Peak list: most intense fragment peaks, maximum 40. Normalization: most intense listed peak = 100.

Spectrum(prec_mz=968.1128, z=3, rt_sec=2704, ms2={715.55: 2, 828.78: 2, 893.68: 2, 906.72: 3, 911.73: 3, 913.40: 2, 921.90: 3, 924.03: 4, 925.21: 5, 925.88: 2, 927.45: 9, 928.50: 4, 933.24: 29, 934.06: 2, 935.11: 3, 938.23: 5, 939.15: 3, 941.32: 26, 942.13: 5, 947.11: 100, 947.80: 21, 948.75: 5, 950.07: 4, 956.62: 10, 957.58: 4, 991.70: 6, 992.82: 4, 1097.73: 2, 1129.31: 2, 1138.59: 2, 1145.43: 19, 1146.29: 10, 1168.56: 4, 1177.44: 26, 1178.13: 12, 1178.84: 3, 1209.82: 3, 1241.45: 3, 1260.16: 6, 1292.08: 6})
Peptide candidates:
1. C(cam)C(cam)TKPESERM(ox)PC(pam)TEDYLSLILNR (confidence 35%)
2. other (confidence 65%)
Interpreted peaks:
ion	m/z
y6	715.55
y15-H2O^2+	947.11
b15^2+	956.62
y8	991.70
y8 M+1	992.82
y19^2+	1177.44

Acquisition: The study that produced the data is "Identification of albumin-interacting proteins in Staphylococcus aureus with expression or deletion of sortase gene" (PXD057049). Species sampled: Staphylococcus aureus. The sample: genotype: srtA deletion; treatment: albumin bait; extract: albumin pull-down. Peptides were produced with trypsin as the protease. Spectra were acquired by CID fragmentation; the instrument was LTQ Orbitrap Elite. Fragment masses are of low resolution, good to about 0.5 m/z.